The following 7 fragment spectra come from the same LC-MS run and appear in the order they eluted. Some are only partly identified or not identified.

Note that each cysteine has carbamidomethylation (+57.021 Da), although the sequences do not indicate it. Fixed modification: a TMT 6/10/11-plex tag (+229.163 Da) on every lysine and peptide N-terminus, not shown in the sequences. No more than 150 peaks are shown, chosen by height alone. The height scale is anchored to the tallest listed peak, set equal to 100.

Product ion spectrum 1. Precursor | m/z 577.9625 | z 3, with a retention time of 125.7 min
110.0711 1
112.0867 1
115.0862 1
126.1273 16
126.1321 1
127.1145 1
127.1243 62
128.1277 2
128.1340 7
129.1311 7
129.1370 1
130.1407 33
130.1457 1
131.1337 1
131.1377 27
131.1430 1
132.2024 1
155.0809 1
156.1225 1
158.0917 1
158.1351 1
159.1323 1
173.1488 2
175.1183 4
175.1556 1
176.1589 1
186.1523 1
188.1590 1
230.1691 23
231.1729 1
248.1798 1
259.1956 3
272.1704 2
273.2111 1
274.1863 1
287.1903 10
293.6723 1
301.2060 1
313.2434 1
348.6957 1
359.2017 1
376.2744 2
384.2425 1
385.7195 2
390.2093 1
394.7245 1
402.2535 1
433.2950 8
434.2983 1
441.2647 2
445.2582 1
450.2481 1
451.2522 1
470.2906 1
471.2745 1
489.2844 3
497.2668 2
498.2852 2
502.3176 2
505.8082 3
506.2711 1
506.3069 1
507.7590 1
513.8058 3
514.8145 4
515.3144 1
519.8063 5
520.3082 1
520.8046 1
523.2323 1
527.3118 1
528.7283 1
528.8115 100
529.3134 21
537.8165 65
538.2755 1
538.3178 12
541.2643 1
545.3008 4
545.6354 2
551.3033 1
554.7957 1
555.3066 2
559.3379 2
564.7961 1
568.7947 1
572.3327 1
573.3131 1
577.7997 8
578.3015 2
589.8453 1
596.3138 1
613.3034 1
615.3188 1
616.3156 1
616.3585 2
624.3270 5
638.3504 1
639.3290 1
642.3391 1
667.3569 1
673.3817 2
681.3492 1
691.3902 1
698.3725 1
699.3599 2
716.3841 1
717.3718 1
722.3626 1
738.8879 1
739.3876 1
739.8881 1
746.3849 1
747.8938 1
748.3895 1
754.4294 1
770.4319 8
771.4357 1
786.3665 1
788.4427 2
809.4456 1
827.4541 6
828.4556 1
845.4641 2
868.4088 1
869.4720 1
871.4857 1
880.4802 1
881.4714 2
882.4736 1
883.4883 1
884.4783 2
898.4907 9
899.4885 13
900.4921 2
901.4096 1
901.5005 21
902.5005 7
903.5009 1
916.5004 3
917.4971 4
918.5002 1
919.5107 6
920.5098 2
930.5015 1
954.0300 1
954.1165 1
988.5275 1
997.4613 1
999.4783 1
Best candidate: ATS(ph)PPAAGRPASPSR - moderate / AT(ph)SPPAAGRPASPSR - very weak
Same sequence; the site is what is uncertain.
Measured neutral mass: 1730.866 Da
Identified fragments under the best match:
- immonium R-NH3, 112.0867
- reporter, 126.1273
- reporter, 126.1321
- reporter, 127.1243
- reporter, 128.1277
- reporter, 128.1340
- reporter, 129.1311
- reporter, 129.1370
- reporter, 130.1407
- reporter, 130.1457
- reporter, 131.1337
- reporter, 131.1377
- reporter, 131.1430
- y1-NH3, 158.0917
- y1, 175.1183
- a1, 273.2111
- b1, 301.2060
- y3, 359.2017
- b2-H2O, 384.2425
- y7 2+, 385.7195
- b2, 402.2535
- b3-H3PO4, 471.2745
- a3, 541.2643
- y12-H2O 2+, 573.3131
- y6-H2O, 596.3138
- y14-H3PO4 2+, 667.3569
- y7, 770.4319
- y7 isotope, 771.4357
- y8-H2O, 809.4456
- y8, 827.4541
- y8 isotope, 828.4556
- y9-H2O, 880.4802
- y9-NH3, 881.4714
- y9-NH3 isotope, 882.4736
- y9, 898.4907

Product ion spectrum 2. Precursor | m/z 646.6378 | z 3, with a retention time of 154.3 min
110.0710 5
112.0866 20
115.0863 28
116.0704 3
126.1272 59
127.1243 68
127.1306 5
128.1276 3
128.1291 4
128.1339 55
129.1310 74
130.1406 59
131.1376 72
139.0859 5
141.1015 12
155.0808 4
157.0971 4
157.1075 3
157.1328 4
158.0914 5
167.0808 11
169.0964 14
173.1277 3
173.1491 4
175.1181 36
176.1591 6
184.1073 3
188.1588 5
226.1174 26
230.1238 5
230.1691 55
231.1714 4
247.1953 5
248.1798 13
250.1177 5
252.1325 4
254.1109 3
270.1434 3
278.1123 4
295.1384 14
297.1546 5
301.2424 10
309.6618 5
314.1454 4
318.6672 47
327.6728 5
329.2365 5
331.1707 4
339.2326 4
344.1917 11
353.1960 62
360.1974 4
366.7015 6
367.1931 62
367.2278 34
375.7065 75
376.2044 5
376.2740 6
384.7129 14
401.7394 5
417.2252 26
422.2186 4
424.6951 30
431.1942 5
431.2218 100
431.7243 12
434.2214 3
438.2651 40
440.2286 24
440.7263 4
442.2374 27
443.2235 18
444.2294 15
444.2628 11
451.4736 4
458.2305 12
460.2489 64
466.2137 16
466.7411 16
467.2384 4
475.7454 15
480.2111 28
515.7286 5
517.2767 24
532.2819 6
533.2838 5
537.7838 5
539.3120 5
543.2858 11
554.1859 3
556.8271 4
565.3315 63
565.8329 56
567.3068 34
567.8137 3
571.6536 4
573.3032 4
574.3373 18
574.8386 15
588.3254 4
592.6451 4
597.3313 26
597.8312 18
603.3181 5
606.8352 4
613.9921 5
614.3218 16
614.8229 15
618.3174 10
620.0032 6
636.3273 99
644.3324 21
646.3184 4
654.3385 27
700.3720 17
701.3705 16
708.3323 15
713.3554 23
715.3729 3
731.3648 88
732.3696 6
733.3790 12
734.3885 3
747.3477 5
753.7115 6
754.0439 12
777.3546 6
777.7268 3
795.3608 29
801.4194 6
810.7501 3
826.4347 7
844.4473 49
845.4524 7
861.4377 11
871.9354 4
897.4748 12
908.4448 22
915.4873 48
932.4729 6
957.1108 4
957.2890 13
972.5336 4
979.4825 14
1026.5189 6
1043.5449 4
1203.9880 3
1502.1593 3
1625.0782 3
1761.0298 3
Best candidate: HAES(ph)PQALSTM(ox)PSTR - very strong
Chemical formula: C74[13C]4H130N22[15N]O30PS | Cleavages seen: 9 of 14 | Measured neutral mass: 1936.892 Da
Identified fragments:
- immonium H, 110.0710
- immonium R-NH3, 112.0866
- reporter, 126.1272
- reporter, 127.1243
- reporter, 127.1306
- reporter, 128.1276
- reporter, 128.1291
- reporter, 128.1339
- reporter, 129.1310
- reporter, 130.1406
- reporter, 131.1376
- y1-H2O, 157.1075
- y1-NH3, 158.0914
- y1, 175.1181
- whole tag, 230.1691
- whole tag isotope, 231.1714
- y5-H2O 2+, 295.1384
- int PQA, 297.1546
- b4-H3PO4 2+, 318.6672
- a1, 339.2326
- b5-H3PO4 2+, 367.1931
- b1, 367.2278
- b6-H3PO4 2+, 431.2218
- b6-H3PO4 2+ isotope, 431.7243
- b2, 438.2651
- y4-H2O, 442.2374
- y4-NH3, 443.2235
- y4, 460.2489
- b7-H3PO4 2+, 466.7411
- b7-H3PO4 2+ isotope, 467.2384
- b6 2+, 480.2111
- b7 2+, 515.7286
- a3, 539.3120
- y5-CH4SO, 543.2858
- b3, 567.3068
- b4-H3PO4, 636.3273
- y6-CH4SO, 644.3324
- y6, 708.3323
- y7-CH4SO, 731.3648
- y7-CH4SO isotope, 732.3696
- b5-H3PO4, 733.3790
- b5-H3PO4 isotope, 734.3885
- y7-H2O, 777.3546
- y7, 795.3608
- y8-CH4SO, 844.4473
- y8-CH4SO isotope, 845.4524
- b6-H3PO4, 861.4377
- y8, 908.4448
- y9-CH4SO, 915.4873
- b7-H3PO4, 932.4729
- y9, 979.4825
- y10-CH4SO, 1043.5449

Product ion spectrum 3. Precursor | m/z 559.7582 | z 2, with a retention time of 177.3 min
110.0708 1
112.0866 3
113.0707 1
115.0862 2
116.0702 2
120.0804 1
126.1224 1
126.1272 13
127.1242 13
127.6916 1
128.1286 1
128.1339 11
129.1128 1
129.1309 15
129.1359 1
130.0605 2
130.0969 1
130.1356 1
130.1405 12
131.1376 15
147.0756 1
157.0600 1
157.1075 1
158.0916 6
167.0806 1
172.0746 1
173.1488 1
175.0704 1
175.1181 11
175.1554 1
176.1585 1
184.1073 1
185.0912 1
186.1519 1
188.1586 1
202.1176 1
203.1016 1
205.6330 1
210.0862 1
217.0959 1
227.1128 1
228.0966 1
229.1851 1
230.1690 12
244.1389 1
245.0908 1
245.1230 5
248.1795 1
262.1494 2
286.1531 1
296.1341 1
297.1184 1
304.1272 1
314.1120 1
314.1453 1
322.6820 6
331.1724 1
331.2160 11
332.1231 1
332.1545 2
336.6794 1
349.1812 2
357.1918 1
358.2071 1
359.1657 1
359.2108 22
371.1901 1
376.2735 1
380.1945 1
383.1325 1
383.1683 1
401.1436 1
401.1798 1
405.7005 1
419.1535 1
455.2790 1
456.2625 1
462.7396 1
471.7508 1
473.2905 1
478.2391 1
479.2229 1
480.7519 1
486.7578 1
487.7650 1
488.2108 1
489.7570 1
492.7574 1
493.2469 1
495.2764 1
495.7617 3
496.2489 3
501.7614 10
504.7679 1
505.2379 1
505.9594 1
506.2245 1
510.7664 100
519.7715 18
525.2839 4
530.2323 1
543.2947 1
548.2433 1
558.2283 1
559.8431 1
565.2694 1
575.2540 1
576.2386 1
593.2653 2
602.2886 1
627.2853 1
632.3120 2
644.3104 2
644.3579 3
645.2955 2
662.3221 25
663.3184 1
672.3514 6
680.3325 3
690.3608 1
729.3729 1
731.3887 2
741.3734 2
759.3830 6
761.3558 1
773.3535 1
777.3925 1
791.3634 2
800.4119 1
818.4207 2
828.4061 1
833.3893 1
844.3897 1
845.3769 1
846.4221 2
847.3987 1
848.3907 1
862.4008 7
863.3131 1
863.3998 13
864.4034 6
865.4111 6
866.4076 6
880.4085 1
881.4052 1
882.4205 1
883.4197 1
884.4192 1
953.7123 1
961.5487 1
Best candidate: EPS(ph)FSSR - strong
Chemical formula: C42[13C]4H73N11[15N]O18P | Cleavages seen: 6 of 6 | Measured neutral mass: 1117.502 Da
Identified fragments:
- immonium R-NH3, 112.0866
- immonium F, 120.0804
- reporter, 126.1224
- reporter, 126.1272
- reporter, 127.1242
- reporter, 128.1286
- reporter, 128.1339
- immonium R, 129.1128
- reporter, 129.1309
- reporter, 129.1359
- reporter, 130.1356
- reporter, 130.1405
- reporter, 131.1376
- int SS-CO, 147.0756
- int SS-H2O, 157.0600
- y1-H2O, 157.1075
- y1-NH3, 158.0916
- int SS, 175.0704
- y1, 175.1181
- whole tag, 230.1690
- y2-H2O, 244.1389
- y2-NH3, 245.1230
- y2, 262.1494
- y3-H2O, 331.1724
- a1, 331.2160
- y5 2+, 332.1231
- y3-NH3, 332.1545
- y3, 349.1812
- b1, 359.2108
- b2, 456.2625
- y4-H2O, 478.2391
- y4-NH3, 479.2229
- y4, 496.2489
- precursor-H3PO4 2+, 510.7664
- b3-H3PO4, 525.2839
- y5-H3PO4, 565.2694
- y6-H3PO4, 662.3221
- b4-H3PO4, 672.3514
- b5-H3PO4, 759.3830
- b6-H3PO4, 846.4221

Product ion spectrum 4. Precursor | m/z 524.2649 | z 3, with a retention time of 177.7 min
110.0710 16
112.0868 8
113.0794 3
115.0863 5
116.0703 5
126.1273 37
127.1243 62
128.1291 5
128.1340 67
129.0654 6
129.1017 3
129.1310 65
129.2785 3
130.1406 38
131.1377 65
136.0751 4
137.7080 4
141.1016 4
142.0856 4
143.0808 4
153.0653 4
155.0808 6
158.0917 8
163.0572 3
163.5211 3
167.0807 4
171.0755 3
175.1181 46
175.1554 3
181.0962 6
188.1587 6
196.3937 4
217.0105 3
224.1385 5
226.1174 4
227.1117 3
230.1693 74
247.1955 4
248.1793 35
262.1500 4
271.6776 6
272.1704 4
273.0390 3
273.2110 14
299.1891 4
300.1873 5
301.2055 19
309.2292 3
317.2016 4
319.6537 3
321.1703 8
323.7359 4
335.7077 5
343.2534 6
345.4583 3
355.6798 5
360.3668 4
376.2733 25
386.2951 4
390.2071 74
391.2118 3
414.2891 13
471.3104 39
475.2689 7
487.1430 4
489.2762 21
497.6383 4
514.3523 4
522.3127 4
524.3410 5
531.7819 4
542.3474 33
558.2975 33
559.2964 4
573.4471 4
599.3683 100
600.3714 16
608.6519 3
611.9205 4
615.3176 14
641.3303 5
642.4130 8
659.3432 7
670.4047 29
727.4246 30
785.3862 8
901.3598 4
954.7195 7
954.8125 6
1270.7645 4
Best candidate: AIGAGAGSTS(ph)VGASR - strong
Chemical formula: C58[13C]4H109N19[15N]O25P | Cleavages seen: 11 of 14 | Measured neutral mass: 1569.773 Da
Identified fragments:
- immonium R-NH3, 112.0868
- reporter, 126.1273
- reporter, 127.1243
- reporter, 128.1291
- reporter, 128.1340
- int GA, 129.0654
- reporter, 129.1310
- reporter, 130.1406
- reporter, 131.1377
- y1-NH3, 158.0917
- y1, 175.1181
- whole tag, 230.1693
- y2, 262.1500
- a1, 273.2110
- b1, 301.2055
- a2, 386.2951
- y4, 390.2071
- y4 isotope, 391.2118
- b2, 414.2891
- b3, 471.3104
- y5, 489.2762
- a4, 514.3523
- b4, 542.3474
- y6-H3PO4, 558.2975
- y6-H3PO4 isotope, 559.2964
- b5, 599.3683
- b5 isotope, 600.3714
- a6, 642.4130
- y7-H3PO4, 659.3432
- b6, 670.4047
- b7, 727.4246

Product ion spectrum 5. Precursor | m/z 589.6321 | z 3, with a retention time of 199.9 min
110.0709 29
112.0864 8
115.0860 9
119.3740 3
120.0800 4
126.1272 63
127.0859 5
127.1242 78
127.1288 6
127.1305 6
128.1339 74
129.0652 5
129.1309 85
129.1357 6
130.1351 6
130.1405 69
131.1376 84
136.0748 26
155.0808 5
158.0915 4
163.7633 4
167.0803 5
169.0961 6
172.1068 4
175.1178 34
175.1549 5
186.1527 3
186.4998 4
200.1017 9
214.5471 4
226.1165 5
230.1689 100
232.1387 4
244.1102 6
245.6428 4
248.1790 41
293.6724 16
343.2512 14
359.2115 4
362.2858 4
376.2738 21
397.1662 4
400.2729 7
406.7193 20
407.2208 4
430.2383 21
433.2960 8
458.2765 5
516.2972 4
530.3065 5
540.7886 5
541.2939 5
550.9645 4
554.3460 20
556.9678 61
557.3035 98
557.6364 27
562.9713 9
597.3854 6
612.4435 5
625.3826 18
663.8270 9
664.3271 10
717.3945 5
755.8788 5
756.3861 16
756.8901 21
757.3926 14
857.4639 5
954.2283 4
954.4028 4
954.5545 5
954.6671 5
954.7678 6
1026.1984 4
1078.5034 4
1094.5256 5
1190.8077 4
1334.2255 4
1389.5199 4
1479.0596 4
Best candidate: LGPGAYS(ph)PERPTGR - very strong
Chemical formula: C71[13C]4H121N21[15N]O25P | Cleavages seen: 9 of 13 | Measured neutral mass: 1765.874 Da
Identified fragments:
- immonium R-NH3, 112.0864
- reporter, 126.1272
- reporter, 127.1242
- reporter, 127.1288
- reporter, 127.1305
- reporter, 128.1339
- reporter, 129.1309
- reporter, 129.1357
- reporter, 130.1351
- reporter, 130.1405
- reporter, 131.1376
- immonium Y, 136.0748
- y1-NH3, 158.0915
- y1, 175.1178
- int PGA, 226.1165
- whole tag, 230.1689
- y2, 232.1387
- y5 2+, 293.6724
- b1, 343.2512
- b2, 400.2729
- y7 2+, 406.7193
- y7 2+ isotope, 407.2208
- y4, 430.2383
- b4, 554.3460
- precursor-H3PO4 3+, 556.9678
- precursor-H3PO4 3+ isotope, 557.3035
- precursor-H3PO4 3+ 2nd isotope, 557.6364
- a5, 597.3854
- b5, 625.3826
- y13-H3PO4 2+, 663.8270
- y13-H3PO4 2+ isotope, 664.3271
- b7-H3PO4, 857.4639

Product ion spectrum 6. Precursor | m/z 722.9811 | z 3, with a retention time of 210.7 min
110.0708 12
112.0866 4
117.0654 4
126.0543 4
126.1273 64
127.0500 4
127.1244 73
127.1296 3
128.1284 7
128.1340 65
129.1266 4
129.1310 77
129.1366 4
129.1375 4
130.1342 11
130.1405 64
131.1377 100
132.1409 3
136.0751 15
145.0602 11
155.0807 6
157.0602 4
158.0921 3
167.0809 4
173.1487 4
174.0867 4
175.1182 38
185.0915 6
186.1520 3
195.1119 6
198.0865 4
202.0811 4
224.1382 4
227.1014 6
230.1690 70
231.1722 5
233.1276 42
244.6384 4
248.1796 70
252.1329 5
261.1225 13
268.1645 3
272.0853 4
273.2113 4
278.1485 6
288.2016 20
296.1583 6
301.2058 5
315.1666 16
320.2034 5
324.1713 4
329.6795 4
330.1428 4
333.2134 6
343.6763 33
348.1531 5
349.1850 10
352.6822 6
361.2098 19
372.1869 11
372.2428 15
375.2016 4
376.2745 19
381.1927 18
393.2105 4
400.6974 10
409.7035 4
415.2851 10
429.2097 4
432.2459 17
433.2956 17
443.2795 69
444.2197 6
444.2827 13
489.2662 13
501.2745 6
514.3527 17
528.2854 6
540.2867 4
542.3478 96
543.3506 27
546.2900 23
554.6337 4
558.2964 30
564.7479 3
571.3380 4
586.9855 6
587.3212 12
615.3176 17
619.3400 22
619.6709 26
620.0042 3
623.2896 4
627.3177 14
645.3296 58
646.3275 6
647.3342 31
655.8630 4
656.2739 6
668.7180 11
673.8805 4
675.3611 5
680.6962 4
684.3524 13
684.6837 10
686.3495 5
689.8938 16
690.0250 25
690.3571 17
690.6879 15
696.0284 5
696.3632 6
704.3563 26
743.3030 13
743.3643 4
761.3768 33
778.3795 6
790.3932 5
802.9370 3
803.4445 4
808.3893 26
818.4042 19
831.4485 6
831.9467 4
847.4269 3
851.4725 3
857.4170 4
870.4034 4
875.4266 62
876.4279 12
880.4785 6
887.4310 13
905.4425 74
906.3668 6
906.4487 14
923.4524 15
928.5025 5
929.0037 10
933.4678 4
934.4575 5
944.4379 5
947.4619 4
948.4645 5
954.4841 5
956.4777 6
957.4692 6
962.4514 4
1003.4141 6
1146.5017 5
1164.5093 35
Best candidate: MAGGTGGGGSSDPYSGGSS(ph)LR - moderate / MAGGTGGGGSSDPYSGGS(ph)SLR - very weak
Same sequence; the site is what is uncertain.
Measured neutral mass: 2165.921 Da
Identified fragments under the best match:
- immonium R-NH3, 112.0866
- reporter, 126.1273
- reporter, 127.1244
- reporter, 127.1296
- reporter, 128.1284
- reporter, 128.1340
- reporter, 129.1266
- reporter, 129.1310
- reporter, 129.1366
- reporter, 129.1375
- reporter, 130.1342
- reporter, 130.1405
- reporter, 131.1377
- reporter isotope, 132.1409
- immonium Y, 136.0751
- y1-NH3, 158.0921
- y1, 175.1182
- int GGS, 202.0811
- whole tag, 230.1690
- whole tag isotope, 231.1722
- y2, 288.2016
- int PYS-H2O, 330.1428
- a1, 333.2134
- int PYS, 348.1531
- b1, 361.2098
- b2, 432.2459
- b3, 489.2662
- y5-H3PO4, 501.2745
- b4, 546.2900
- y6-H3PO4, 558.2964
- a5, 619.3400
- y7-H3PO4, 645.3296
- y7-H3PO4 isotope, 646.3275
- b5, 647.3342
- y6, 656.2739
- b6-H2O, 686.3495
- b6, 704.3563
- y7, 743.3030
- b7-H2O, 743.3643
- b7, 761.3768
- y8-H3PO4, 808.3893
- b8, 818.4042
- a9, 847.4269
- b9-H2O, 857.4170
- b9, 875.4266
- b9 isotope, 876.4279
- y9-H3PO4, 905.4425
- y8, 906.3668
- y9-H3PO4 isotope, 906.4487
- a10, 934.4575
- b10-H2O, 944.4379
- b10, 962.4514
- y9, 1003.4141
- b12-H2O, 1146.5017
- b12, 1164.5093

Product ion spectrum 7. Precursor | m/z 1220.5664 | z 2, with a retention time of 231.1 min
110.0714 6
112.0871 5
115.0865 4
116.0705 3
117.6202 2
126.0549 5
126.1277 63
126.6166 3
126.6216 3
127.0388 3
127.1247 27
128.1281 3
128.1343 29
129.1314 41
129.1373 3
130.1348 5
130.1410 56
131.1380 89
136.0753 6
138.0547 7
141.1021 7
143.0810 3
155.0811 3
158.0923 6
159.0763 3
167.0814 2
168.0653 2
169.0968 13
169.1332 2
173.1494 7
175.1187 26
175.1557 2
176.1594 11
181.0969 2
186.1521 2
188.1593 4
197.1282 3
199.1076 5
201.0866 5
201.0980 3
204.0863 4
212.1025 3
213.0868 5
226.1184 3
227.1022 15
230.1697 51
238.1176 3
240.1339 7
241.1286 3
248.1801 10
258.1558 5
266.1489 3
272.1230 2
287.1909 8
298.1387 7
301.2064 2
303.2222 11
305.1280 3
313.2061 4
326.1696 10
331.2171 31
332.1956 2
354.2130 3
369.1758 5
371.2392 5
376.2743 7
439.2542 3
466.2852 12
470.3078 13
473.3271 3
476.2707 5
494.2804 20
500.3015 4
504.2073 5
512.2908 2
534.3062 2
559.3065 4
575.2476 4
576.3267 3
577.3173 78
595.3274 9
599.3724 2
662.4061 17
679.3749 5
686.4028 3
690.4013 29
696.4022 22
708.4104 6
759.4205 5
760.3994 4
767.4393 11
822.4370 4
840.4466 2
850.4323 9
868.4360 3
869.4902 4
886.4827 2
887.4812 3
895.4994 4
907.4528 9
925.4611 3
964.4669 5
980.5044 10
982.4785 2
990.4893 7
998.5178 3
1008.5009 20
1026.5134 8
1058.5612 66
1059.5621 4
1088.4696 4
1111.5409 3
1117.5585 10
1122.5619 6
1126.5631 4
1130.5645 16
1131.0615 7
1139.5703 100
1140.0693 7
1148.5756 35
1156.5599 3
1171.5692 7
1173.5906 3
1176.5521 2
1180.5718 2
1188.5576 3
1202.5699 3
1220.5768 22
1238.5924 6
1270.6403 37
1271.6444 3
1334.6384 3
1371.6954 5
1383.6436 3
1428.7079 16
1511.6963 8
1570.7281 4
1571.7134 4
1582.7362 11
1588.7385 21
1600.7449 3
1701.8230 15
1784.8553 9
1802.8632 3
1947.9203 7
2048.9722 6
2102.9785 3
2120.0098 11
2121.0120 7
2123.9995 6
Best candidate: TYTICGT(ph)PDYQAPEVIM(ox)R - very strong
Chemical formula: C100[13C]4H164N24[15N]O36PS2 | Cleavages seen: 11 of 17 | Measured neutral mass: 2439.118 Da
Identified fragments:
- immonium R-NH3, 112.0871
- reporter, 126.1277
- reporter, 127.1247
- reporter, 128.1281
- reporter, 128.1343
- reporter, 129.1314
- reporter, 129.1373
- reporter, 130.1348
- reporter, 130.1410
- reporter, 131.1380
- immonium Y, 136.0753
- y1-NH3, 158.0923
- y1, 175.1187
- whole tag, 230.1697
- y2-CH4SO, 258.1558
- int APE, 298.1387
- a1, 303.2222
- y2-NH3, 305.1280
- int PEV, 326.1696
- b1, 331.2171
- y3-CH4SO, 371.2392
- int PEVI, 439.2542
- a2, 466.2852
- y4-CH4SO, 470.3078
- b2-H2O, 476.2707
- b2, 494.2804
- int PDYQ, 504.2073
- y4, 534.3062
- int PDYQA, 575.2476
- b3-H2O, 577.3173
- b3, 595.3274
- b4-H2O, 690.4013
- y6-CH4SO, 696.4022
- b4, 708.4104
- y6, 760.3994
- y7-CH4SO, 767.4393
- a5, 840.4466
- b5-H2O, 850.4323
- b5, 868.4360
- y8-CH4SO, 895.4994
- b6-H2O, 907.4528
- b6, 925.4611
- b7-H3PO4, 1008.5009
- y9-CH4SO, 1058.5612
- y9-CH4SO isotope, 1059.5621
- b7-H2O, 1088.4696
- y9, 1122.5619
- precursor-H3PO4 2+, 1171.5692
- y10-CH4SO, 1173.5906
- precursor-CH4SO 2+, 1188.5576
- y11-CH4SO, 1270.6403
- y11-CH4SO isotope, 1271.6444
- y11, 1334.6384
- b10-H3PO4, 1383.6436
- b11-H3PO4, 1511.6963
- b12-H3PO4, 1582.7362

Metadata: Sample species: Chlamydomonas reinhardtii. Conditions of this sample: method: TMT 6-plex, Q Exactive Plus. The peptides result from digestion with trypsin. The peptide ions were fragmented by HCD.